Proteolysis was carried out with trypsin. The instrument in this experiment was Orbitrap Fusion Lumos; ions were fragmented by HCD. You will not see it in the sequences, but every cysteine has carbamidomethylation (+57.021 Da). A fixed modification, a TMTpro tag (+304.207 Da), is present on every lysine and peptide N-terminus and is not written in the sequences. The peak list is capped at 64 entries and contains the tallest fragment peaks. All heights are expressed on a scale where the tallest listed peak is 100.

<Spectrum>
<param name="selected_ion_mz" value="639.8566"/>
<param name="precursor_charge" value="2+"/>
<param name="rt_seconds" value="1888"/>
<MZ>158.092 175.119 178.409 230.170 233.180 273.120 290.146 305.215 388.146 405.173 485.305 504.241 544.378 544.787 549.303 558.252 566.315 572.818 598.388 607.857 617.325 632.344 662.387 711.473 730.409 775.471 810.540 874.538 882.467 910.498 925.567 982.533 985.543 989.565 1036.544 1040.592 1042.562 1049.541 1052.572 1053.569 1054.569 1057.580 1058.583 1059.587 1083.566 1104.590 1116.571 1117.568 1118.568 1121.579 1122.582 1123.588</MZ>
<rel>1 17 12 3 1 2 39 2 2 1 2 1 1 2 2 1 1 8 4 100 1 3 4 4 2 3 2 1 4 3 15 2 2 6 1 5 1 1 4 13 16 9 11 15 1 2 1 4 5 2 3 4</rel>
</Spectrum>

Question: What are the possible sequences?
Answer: PM(ox)LLVDDR, 0.98

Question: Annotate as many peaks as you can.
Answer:
158.092 y1-17
175.119 y1
273.120 y2-17
290.146 y2
305.215 whole tag
388.146 y3-17
405.173 y3
485.305 b2-64
504.241 y4
549.303 b2
598.388 b3-64
607.857 prec-64^2
617.325 y5
662.387 b3
711.473 b4-64
730.409 y6
775.471 b4
810.540 b5-64
874.538 b5
925.567 b6-64
989.565 b6
1040.592 b7-64
1104.590 b7

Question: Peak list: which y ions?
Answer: y1, y2, y3, y4, y5 and y6.